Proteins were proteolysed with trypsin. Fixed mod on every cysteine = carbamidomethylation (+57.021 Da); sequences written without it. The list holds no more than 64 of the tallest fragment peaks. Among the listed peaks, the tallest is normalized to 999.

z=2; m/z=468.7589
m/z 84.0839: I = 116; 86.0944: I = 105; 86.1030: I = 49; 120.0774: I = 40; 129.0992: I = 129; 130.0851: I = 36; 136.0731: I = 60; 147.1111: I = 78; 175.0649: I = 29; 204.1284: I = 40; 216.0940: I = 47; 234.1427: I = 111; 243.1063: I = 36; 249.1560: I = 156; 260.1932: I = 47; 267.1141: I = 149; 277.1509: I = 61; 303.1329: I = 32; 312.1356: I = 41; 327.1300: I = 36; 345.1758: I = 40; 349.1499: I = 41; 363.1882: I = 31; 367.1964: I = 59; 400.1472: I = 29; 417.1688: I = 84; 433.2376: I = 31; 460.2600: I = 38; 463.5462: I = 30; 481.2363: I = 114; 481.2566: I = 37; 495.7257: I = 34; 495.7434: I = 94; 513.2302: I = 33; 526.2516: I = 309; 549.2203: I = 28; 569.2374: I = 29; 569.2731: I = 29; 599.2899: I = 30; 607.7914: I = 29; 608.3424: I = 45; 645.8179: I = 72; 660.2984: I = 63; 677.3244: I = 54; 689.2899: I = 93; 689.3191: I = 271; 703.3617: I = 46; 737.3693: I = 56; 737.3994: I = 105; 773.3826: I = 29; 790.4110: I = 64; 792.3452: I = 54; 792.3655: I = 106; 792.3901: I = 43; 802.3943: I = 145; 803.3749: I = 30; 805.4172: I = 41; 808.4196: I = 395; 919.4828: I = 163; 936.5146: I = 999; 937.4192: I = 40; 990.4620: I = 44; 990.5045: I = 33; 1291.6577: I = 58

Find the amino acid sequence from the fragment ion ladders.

The precursor sits at m/z 468.7589 with charge 2+, so the neutral mass is 935.503 Da.

y series, read from the C-terminus, beginning at water plus a proton (19.018):
y1 147.1111: +128.0933 = K
y2 260.1932: +113.0821 = L/I
y ion 608.3424: +348.1492 = a gap, not read here
y ion 737.3693: +129.0269 = E
y ion 808.4196: +71.0503 = A
MH+ exceeds the last y ion by 128.09, corresponding to K

b-ion series, N-terminus onward, starting at 1.007 (a proton):
b ion 677.3244: +676.3171 = a gap, not read here
b ion 790.4110: +113.0866 = L/I
Gap from the last b ion to MH+ - H2O: 128.09 = K

Combined: KAE<gap 348.1492>LK. These steps give only the mass of each gap. L is written for L/I.

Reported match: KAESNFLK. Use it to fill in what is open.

SNF accounts for the 348.1492 gap (calc. 348.143).
Whole peptide: calculated 935.508 Da, measured 935.503.

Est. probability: 99%
Peak identities:
- imm L/I, 86.09
- y1-NH3, 130.09
- y1, 147.11
- y2, 260.19
- b5-NH3, 513.23
- y5, 608.34
- b6-NH3, 660.30
- b6, 677.32
- y6, 737.37
- b7-NH3, 773.38
- b7, 790.41
- y7, 808.42
- precursor, 936.51